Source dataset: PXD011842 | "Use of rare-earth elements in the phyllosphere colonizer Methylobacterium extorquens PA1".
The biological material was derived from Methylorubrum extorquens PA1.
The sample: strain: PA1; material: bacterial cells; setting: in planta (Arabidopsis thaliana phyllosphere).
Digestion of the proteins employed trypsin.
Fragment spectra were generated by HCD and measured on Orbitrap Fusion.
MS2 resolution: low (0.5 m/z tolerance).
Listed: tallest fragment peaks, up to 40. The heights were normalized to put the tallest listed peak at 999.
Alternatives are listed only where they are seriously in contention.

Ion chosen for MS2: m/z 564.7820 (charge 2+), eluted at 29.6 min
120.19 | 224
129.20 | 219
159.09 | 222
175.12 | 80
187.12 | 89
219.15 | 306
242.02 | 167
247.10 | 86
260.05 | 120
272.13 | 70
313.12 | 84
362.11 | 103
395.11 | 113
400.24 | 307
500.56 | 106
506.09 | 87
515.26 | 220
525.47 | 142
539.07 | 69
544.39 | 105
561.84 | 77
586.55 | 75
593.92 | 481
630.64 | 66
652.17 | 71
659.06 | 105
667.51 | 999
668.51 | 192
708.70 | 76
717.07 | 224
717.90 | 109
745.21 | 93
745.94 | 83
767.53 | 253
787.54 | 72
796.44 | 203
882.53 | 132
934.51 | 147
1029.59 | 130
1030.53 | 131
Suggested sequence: VFDEEFKSK (0.95)
Modifications: none
Elemental formula: C52H77N11O17
Calculated monoisotopic mass: 1127.5499 Da
Source protein: Isocitrate dehydrogenase [NADP] (icd, A0A1S1P833)
Protein's organism: Methylorubrum extorquens
Neutral mass: 1127.549 Da
Order not fixed by the main ion series: E4-K9
Identified fragments:
120.19 | 224 = imm(F)
129.20 | 219 = y1-H2O
159.09 | 222 = n/a
175.12 | 80 = n/a
187.12 | 89 = n/a
219.15 | 306 = a2
242.02 | 167 = n/a
247.10 | 86 = b2
260.05 | 120 = n/a
272.13 | 70 = n/a
313.12 | 84 = n/a
362.11 | 103 = b3
395.11 | 113 = n/a
400.24 | 307 = n/a
500.56 | 106 = n/a
506.09 | 87 = n/a
515.26 | 220 = y8++
525.47 | 142 = n/a
539.07 | 69 = n/a
544.39 | 105 = n/a
561.84 | 77 = n/a
586.55 | 75 = n/a
593.92 | 481 = n/a
630.64 | 66 = n/a
652.17 | 71 = n/a
659.06 | 105 = n/a
667.51 | 999 = n/a
668.51 | 192 = n/a
708.70 | 76 = n/a
717.07 | 224 = n/a
717.90 | 109 = n/a
745.21 | 93 = n/a
745.94 | 83 = n/a
767.53 | 253 = y6 or b6
787.54 | 72 = n/a
796.44 | 203 = n/a
882.53 | 132 = y7
934.51 | 147 = n/a
1029.59 | 130 = y8
1030.53 | 131 = n/a